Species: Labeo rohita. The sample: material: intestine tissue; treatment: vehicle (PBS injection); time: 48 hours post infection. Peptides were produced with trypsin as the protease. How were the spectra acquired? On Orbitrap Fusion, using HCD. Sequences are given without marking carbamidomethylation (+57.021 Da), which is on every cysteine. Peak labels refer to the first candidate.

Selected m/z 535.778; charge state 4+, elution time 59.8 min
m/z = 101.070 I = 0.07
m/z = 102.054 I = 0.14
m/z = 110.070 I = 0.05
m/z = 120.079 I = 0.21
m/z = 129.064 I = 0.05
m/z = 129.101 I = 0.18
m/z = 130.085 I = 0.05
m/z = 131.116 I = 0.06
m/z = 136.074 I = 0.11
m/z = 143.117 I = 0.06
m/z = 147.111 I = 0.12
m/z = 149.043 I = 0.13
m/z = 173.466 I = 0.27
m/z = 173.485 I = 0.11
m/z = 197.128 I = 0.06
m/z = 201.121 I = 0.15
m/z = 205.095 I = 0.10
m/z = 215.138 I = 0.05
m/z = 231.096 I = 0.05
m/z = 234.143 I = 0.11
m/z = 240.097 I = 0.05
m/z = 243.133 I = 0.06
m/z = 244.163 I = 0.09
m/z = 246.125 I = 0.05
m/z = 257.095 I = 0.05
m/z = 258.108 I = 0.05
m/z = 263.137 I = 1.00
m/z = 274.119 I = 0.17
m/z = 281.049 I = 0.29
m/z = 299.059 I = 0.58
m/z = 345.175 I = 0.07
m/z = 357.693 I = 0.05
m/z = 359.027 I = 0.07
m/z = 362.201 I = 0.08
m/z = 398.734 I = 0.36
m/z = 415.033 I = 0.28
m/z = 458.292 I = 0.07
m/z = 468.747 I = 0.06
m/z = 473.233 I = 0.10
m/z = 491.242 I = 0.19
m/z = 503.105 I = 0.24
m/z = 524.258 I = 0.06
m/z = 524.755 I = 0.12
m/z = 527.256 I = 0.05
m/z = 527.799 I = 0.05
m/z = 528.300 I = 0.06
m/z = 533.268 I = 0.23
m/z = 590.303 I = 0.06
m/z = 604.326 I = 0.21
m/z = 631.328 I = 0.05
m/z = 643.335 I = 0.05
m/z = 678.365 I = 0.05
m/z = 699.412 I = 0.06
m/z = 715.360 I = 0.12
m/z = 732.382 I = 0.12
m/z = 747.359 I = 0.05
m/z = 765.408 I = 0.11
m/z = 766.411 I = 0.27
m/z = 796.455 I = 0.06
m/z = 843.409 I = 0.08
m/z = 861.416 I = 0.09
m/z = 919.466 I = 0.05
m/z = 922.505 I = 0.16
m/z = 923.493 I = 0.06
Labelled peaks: {"y1 +K": 147.111, "y2 +S": 234.143, "y3 +Q": 362.201, "y4 +E": 491.242, "y4²⁺": 246.125, "y5 +L": 604.326, "y6 +Q": 732.382, "y7 +E": 861.416, "b8²⁺": 468.747, "b9²⁺ +E": 533.268, "y1-H2O": 129.101, "y1-NH3": 130.085, "y3-NH3": 345.175, "y4-H2O": 473.233, "y6-NH3": 715.360, "y6-H2O²⁺": 357.693, "y7-H2O": 843.409, "b2-H2O²⁺": 120.079, "b8-NH3": 919.466, "b9-H2O²⁺": 524.258, "b9-NH3²⁺": 524.755, "b11-H2O²⁺": 631.328, "a1": 101.070, "immonium E": 102.054, "immonium H": 110.070}
Rank 1: QKHTQALEELTEQLEQSK
Est. probability: 0.99
Elemental formula: C90H150N26O34
Calculated monoisotopic mass: 2139.0808 Da
Bonds covered: 9 of 17
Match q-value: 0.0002
Protein: Myosin-11-like isoform X1 (ROHU_015601, A0A498NNZ3)
Location: 1075-1092
Organism: Labeo rohita
Order not fixed by the main ion series: Q1-E8, L10-T11